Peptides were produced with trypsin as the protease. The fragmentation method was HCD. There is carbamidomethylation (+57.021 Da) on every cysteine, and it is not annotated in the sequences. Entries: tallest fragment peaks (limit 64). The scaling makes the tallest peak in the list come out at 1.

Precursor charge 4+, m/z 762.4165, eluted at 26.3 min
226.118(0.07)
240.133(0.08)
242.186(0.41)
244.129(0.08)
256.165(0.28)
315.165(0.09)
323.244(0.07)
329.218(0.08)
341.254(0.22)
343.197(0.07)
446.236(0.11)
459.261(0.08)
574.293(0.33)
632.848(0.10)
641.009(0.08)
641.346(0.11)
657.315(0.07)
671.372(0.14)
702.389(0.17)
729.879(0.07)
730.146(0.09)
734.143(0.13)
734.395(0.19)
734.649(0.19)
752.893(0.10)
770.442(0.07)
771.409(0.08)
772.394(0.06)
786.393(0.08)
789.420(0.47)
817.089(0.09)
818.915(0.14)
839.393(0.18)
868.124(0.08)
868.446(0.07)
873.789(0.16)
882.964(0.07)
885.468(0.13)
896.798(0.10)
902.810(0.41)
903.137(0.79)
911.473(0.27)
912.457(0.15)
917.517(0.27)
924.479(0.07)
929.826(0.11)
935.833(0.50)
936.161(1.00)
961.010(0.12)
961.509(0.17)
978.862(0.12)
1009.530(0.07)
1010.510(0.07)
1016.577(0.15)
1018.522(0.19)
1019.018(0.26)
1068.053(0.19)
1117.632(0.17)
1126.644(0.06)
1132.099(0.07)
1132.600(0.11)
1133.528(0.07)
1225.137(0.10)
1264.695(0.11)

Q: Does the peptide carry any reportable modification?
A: Negative.

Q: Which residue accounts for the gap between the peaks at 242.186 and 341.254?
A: The gap is 99.068, which matches valine (V), residue mass 99.068.

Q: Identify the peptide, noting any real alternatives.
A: IKVSGLGEKVDVGKDQEFTVKSKGAGGQGK
Certainty: 99%

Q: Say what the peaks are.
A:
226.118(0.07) ?
240.133(0.08) ?
242.186(0.41) b2
244.129(0.08) int. KD
256.165(0.28) ?
315.165(0.09) y3-NH3
323.244(0.07) b3-H2O
329.218(0.08) int. TVK
341.254(0.22) b3
343.197(0.07) int. KVD
446.236(0.11) y5
459.261(0.08) y10++
574.293(0.33) y7
632.848(0.10) y13++
641.009(0.08) y19+++
641.346(0.11) y19+++ iso1
657.315(0.07) ?
671.372(0.14) ?
702.389(0.17) y8
729.879(0.07) ?
730.146(0.09) ?
734.143(0.13) y29++++
734.395(0.19) y29++++ iso1
734.649(0.19) y29++++ iso2
752.893(0.10) y15-NH3++
770.442(0.07) ?
771.409(0.08) y9-H2O
772.394(0.06) y9-NH3
786.393(0.08) ?
789.420(0.47) y9
817.089(0.09) y24+++
818.915(0.14) y16++
839.393(0.18) ?
868.124(0.08) ?
868.446(0.07) ?
873.789(0.16) y26+++
882.964(0.07) y17++
885.468(0.13) ?
896.798(0.10) ?
902.810(0.41) y27+++
903.137(0.79) y27+++ iso1
911.473(0.27) y18++
912.457(0.15) ?
917.517(0.27) y10
924.479(0.07) ?
929.826(0.11) ?
935.833(0.50) y28+++
936.161(1.00) y28+++ iso1
961.010(0.12) y19++
961.509(0.17) y19++ iso1
978.862(0.12) ?
1009.530(0.07) ?
1010.510(0.07) ?
1016.577(0.15) y11
1018.522(0.19) y20++
1019.018(0.26) y20++ iso1
1068.053(0.19) y21++
1117.632(0.17) y12
1126.644(0.06) b11
1132.099(0.07) y22++
1132.600(0.11) y22++ iso1
1133.528(0.07) ?
1225.137(0.10) y24++
1264.695(0.11) y13